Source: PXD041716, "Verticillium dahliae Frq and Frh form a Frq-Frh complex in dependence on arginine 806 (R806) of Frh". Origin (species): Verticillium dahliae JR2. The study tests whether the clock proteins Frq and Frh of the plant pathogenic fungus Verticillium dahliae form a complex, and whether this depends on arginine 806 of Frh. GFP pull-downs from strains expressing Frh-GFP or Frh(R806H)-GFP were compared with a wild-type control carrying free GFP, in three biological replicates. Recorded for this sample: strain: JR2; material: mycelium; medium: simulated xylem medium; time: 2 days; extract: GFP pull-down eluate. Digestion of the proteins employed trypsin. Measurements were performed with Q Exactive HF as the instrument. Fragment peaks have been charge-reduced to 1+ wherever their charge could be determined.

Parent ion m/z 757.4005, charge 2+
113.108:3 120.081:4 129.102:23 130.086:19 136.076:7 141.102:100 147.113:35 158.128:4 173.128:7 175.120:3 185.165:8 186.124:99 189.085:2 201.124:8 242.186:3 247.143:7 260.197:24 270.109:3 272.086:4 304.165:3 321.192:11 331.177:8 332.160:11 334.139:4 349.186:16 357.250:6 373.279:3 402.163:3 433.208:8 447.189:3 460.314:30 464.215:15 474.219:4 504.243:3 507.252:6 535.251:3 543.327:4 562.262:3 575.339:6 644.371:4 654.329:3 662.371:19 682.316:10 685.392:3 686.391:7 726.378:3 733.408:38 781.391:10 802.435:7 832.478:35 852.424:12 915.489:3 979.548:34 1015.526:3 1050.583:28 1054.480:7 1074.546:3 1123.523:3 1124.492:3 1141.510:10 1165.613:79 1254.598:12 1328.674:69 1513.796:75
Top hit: (+57.02)-KYDAFVASDSLIK (prob. 75%); else K(+57.02)YDAFVASDSLIK (prob. 15%)
These differ only in where the modification sits.
Protein's organism: Verticillium dahliae | Observed mass: 1512.786 Da
Peak labels, taking the likeliest candidate:
113.108 3 ?
120.081 4 immonium F
129.102 23 y1-H2O
130.086 19 y1-NH3
136.076 7 immonium Y
141.102 100 ?
147.113 35 y1
158.128 4 a1
173.128 7 internal-SL-CO
175.120 3 ?
185.165 8 ?
186.124 99 b1
189.085 2 ?
201.124 8 internal-SL
242.186 3 y2-H2O
247.143 7 internal-FV
260.197 24 y2
270.109 3 ?
272.086 4 ?
304.165 3 ?
321.192 11 a2
331.177 8 b2-H2O
332.160 11 b2-NH3
334.139 4 internal-DAF
349.186 16 b2
357.250 6 ?
373.279 3 y3
402.163 3 ?
433.208 8 internal-DAFV
447.189 3 b3-NH3
460.314 30 y4
464.215 15 b3
474.219 4 ?
504.243 3 ?
507.252 6 a4
535.251 3 b4
543.327 4 ?
562.262 3 b10-H2O++
575.339 6 y5
644.371 4 ?
654.329 3 a5
662.371 19 y6
682.316 10 b5
685.392 3 ?
686.391 7 ?
726.378 3 ?
733.408 38 y7
781.391 10 b6
802.435 7 ?
832.478 35 y8
852.424 12 b7
915.489 3 ?
979.548 34 y9
1015.526 3 ?
1050.583 28 y10
1054.480 7 b9
1074.546 3 ?
1123.523 3 ?
1124.492 3 b10-NH3
1141.510 10 b10
1165.613 79 y11
1254.598 12 b11
1328.674 69 y12
1513.796 75 precursor